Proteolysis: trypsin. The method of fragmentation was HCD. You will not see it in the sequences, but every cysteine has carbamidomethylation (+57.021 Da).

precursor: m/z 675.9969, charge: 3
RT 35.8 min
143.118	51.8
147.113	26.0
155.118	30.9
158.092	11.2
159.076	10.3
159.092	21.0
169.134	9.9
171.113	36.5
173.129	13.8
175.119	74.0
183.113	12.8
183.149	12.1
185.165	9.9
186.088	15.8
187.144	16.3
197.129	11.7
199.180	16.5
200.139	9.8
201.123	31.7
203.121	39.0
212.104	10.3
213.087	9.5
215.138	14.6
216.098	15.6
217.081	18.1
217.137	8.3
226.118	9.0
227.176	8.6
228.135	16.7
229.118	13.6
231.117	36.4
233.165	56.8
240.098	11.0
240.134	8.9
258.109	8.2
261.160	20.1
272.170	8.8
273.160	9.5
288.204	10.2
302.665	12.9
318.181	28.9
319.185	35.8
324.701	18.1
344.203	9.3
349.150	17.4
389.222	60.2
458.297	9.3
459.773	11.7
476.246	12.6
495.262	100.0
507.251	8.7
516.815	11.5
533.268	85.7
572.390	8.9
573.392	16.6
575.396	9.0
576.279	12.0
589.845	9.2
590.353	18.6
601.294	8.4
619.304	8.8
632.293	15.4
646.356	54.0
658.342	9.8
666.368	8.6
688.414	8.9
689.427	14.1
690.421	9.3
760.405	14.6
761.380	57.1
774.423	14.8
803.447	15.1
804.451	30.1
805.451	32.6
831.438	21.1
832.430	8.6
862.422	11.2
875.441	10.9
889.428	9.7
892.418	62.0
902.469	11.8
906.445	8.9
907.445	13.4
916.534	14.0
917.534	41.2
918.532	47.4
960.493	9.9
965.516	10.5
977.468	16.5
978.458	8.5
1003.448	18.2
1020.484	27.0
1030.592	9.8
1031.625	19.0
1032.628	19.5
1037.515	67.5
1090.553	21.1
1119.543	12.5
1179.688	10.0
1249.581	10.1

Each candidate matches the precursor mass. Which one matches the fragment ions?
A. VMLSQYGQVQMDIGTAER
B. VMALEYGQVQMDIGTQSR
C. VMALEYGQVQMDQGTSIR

A
Number of matched b and y ions: 11 for A, 5 for B and 6 for C.

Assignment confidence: firm, 99%
Matched peaks:
* 533.268 = y5+
* 175.119 = y1+
* 892.418 = y8+
* 761.380 = y7+
* 646.356 = y6+
* 203.121 = a2+
* 231.117 = b2+
* 1020.484 = y9+
* 1003.448 = y9-NH3+
* 349.150 = int(QYG)
* 907.445 = b8+
* 476.246 = y4+
* 1119.543 = y10+
* 158.092 = y1-NH3+
* 889.428 = b8-H2O+
* 344.203 = b3+